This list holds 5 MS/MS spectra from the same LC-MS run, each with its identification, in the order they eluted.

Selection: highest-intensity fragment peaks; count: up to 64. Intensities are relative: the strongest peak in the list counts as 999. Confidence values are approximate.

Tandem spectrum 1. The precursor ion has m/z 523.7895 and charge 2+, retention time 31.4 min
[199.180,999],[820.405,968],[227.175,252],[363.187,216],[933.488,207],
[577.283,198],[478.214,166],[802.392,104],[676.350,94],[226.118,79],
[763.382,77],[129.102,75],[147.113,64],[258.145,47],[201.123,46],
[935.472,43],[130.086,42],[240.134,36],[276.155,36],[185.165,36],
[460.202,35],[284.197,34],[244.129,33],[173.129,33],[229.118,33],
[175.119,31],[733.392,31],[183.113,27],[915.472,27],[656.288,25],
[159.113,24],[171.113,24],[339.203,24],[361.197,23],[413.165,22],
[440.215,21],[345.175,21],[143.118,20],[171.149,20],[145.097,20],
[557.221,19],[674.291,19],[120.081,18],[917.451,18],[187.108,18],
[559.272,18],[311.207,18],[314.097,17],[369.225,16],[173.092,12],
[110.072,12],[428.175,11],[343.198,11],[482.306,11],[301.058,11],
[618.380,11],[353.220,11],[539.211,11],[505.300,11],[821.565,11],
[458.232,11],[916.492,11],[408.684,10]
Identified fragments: 129.102: y1-H2O; 130.086: y1-NH3; 143.118: internal LG-CO; 147.113: y1; 159.113: internal SV-CO; 171.113: internal LG; 187.108: internal SV; 199.180: a2; 226.118: internal GSV-H2O; 227.175: b2; 244.129: internal GSV; 258.145: y2-H2O; 276.155: y2; 284.197: b3; 343.198: internal GSVV; 345.175: y3-H2O; 353.220: b4-H2O; 363.187: y3; 460.202: y4-H2O; 478.214: y4; 559.272: y5-H2O; 577.283: y5; 676.350: y6; 763.382: y7; 802.392: y8-H2O; 820.405: y8; 915.472: y9-H2O; 933.488: y9
Suggested sequence: ILGSVVDSEK
How sure: 0.99
PTMs: none; Precursor neutral mass: 1045.564 Da

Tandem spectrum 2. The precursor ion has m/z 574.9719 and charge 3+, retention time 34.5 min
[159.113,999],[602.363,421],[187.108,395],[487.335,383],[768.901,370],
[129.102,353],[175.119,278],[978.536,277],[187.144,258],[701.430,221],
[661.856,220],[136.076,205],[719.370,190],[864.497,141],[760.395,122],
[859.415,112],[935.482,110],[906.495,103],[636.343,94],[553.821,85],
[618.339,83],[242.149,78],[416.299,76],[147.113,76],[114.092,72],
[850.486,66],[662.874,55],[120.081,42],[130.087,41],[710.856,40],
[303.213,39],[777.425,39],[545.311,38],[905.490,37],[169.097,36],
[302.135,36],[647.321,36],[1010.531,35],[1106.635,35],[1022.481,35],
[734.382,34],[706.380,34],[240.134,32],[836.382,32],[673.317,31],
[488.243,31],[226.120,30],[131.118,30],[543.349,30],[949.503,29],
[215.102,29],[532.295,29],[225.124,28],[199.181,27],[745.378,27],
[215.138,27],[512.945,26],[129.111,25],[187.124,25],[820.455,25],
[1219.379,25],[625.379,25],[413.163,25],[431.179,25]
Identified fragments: 136.076: imm. Y; 159.113: a2; 169.097: b2-H2O; 175.119: y1; 187.108: b2; 215.102: internal VD; 302.135: internal VDS; 303.213: y2; 416.299: y3; 431.179: internal VDSE; 487.335: y4; 545.311: y9-NH3++; 553.821: y9++; 602.363: y5; 618.339: y10++; 661.856: y11++; 701.430: y6; 710.856: b13++; 719.370: y12++; 745.378: b7; 760.395: y13-NH3++; 768.901: y13++; 859.415: b8; 864.497: y7; 978.536: y8; 1022.481: b9; 1106.635: y9
Suggested sequence: SVVDSEKNYVDALKR
How sure: 0.99
PTMs: none; Precursor neutral mass: 1721.894 Da

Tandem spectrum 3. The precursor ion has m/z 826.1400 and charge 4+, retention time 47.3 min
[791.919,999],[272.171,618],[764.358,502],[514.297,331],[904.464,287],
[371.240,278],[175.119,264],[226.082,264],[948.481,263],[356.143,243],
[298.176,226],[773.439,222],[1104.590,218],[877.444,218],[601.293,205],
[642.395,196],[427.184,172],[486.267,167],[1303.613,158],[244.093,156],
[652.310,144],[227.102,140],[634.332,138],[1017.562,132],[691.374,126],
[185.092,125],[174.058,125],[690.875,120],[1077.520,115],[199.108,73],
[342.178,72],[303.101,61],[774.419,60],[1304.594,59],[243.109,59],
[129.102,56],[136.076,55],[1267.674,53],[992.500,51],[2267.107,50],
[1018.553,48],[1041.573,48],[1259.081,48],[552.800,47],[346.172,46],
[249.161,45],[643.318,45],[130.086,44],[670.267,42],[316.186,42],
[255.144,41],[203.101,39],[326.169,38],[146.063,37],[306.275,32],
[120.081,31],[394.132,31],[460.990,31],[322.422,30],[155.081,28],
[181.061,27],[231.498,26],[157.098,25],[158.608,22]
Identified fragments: 136.076: imm. Y; 175.119: y1; 255.144: y2-NH3; 272.171: y2; 356.143: internal PEE; 371.240: y3; 427.184: internal PEEA; 486.267: y4; 601.293: y5; 652.310: y11++; 764.358: y6; 877.444: y7; 948.481: y8; 1077.520: y9; 1303.613: y11
Suggested sequence: (+42.01)-SALARWAADPANTAWMENPEEAIYDDVPR
How sure: 0.90
PTMs: acetylation on the N-terminus; Precursor neutral mass: 3300.531 Da

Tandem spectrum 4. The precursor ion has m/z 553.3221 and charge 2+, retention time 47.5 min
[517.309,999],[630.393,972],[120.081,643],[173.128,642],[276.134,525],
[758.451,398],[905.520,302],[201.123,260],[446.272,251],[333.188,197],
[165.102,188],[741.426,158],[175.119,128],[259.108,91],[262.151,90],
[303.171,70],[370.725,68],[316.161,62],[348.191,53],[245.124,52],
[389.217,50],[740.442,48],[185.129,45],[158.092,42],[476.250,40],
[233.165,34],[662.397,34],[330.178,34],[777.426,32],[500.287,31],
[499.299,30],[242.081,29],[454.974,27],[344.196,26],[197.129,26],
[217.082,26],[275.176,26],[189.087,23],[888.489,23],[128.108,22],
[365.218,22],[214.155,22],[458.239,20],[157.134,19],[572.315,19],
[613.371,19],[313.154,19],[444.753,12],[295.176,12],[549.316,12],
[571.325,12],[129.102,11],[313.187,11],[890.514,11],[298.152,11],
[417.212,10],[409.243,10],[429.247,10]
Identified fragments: 120.081: imm. F; 157.134: internal IA-CO; 158.092: y1-NH3; 173.128: a2; 175.119: y1; 185.129: internal IA; 201.123: b2; 245.124: y2-NH3; 262.151: y2; 276.134: internal FQ; 313.187: internal QIA; 316.161: y3-NH3; 330.178: b3-H2O; 333.188: y3; 348.191: b3; 370.725: y7-H2O++; 389.217: internal LFQ; 429.247: y4-NH3; 444.753: y8-NH3++; 446.272: y4; 458.239: b4-H2O; 476.250: b4; 499.299: y5-H2O; 500.287: y5-NH3; 517.309: y5; 571.325: b5-H2O; 613.371: y6-NH3; 630.393: y6; 740.442: y7-H2O; 741.426: y7-NH3; 758.451: y7; 888.489: y8-NH3; 905.520: y8
Suggested sequence: SLFQIALASR
How sure: 0.99
PTMs: none; Precursor neutral mass: 1104.630 Da

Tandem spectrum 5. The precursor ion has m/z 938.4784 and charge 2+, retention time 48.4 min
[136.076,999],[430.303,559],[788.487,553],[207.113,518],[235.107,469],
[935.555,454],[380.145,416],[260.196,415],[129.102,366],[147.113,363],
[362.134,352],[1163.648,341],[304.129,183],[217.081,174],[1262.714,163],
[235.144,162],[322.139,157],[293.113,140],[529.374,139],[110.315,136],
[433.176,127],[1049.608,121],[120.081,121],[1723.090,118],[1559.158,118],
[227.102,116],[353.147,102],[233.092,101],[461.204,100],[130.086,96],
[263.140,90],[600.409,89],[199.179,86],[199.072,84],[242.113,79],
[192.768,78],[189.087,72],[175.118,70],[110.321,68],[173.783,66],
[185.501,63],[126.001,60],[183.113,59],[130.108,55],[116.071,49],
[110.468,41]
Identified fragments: 120.081: imm. F; 129.102: y1-H2O; 130.086: y1-NH3; 130.108: y1-H2O isotope; 136.076: imm. Y; 147.113: y1; 189.087: internal ST; 199.072: internal SE-H2O; 207.113: a2; 217.081: internal SE; 235.107: b2; 235.144: internal YV-CO; 260.196: y2; 263.140: internal YV; 293.113: internal EY; 304.129: b3-H2O; 322.139: b3; 362.134: internal YSE-H2O; 380.145: internal YSE; 430.303: y4; 433.176: b4-H2O; 529.374: y5; 600.409: y6; 788.487: y8; 935.555: y9; 1049.608: y10; 1163.648: y11; 1262.714: y12
Suggested sequence: AYSEYVNNFSTAVAVLK
How sure: 0.99
PTMs: none; Precursor neutral mass: 1874.942 Da

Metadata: The specimen is from Homo sapiens. Note that fragmentation was by HCD.